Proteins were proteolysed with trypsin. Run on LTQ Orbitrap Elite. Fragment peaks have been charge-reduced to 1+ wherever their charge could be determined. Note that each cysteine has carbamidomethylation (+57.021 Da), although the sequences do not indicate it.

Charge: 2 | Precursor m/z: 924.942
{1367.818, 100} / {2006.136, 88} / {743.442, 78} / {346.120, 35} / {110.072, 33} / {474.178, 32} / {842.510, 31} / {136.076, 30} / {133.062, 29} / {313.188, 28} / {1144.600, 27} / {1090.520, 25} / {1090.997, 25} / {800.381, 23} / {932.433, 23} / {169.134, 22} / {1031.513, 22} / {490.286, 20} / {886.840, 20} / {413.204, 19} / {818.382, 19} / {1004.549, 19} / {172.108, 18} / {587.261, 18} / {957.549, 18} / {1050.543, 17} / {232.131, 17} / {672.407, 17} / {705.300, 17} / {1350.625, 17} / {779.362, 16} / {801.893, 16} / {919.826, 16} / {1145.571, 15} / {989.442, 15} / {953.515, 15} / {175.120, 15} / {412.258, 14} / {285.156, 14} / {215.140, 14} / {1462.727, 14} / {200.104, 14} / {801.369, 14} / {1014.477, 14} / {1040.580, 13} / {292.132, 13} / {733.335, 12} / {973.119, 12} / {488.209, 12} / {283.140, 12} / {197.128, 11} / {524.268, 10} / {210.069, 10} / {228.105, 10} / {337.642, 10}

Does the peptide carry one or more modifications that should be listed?
No modification to report.

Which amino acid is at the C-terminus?
N (asparagine).

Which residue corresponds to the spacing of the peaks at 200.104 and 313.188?
The gap amounts to 113.084; the matching residue is leucine or isoleucine (L/I) at residue mass 113.084.

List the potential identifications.
1. QALVEFEDVLGACNAVN	95%

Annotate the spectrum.
- y1, 133.062
- y2, 232.131
- y7, 705.300
- y8, 818.382
- b2, 200.104
- b3, 313.188
- b4, 412.258
- b8, 932.433
- b9, 1031.513
- b10, 1144.600
- y3-H2O, 285.156
- y8-NH3, 801.369
- b5-NH3, 524.268
- b7-NH3, 800.381
- b9-NH3, 1014.477
- a2, 172.108
- ACN internal, 346.120

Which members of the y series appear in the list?
y1, y2, y7 and y8.

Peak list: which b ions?
b2, b3, b4, b8, b9 and b10.

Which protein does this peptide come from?
Heterogeneous nuclear ribonucleoprotein L (HNRNPL, P14866), residues 139 to 155.

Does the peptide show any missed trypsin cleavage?
None were missed.